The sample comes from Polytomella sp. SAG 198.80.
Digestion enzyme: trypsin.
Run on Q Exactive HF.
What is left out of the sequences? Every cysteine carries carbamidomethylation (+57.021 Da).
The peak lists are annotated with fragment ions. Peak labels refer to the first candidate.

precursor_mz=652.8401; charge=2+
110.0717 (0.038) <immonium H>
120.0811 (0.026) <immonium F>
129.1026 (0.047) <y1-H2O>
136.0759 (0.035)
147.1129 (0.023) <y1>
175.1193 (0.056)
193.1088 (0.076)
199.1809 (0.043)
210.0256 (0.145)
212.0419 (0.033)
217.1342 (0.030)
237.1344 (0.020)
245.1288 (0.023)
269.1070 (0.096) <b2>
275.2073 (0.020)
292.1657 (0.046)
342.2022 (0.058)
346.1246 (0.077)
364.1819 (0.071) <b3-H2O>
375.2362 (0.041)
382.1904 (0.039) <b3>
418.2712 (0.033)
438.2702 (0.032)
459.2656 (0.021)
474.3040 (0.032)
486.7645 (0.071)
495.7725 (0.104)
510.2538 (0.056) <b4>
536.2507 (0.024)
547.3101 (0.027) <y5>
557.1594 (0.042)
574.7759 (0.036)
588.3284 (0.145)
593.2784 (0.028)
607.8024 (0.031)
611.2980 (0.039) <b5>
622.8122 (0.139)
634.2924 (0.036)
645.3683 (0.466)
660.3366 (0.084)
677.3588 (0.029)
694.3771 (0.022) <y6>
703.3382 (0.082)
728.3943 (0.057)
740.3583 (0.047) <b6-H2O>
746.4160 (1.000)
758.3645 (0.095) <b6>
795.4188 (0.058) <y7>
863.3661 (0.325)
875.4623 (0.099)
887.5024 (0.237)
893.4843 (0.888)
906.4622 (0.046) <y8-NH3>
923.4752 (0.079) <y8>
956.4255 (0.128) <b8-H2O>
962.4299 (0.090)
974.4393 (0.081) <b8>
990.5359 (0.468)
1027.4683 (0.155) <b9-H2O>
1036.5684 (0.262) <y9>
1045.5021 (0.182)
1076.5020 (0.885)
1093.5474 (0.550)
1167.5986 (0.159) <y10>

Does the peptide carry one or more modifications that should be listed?
Modifications to report: none.

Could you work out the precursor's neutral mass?
Neutral mass = 2 × (m/z − 1.00728) = 1303.666 Da.

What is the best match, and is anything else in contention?
HMIQTFESAIK, probability 0.99

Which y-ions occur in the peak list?
y1, y5, y6, y7, y8, y9 and y10.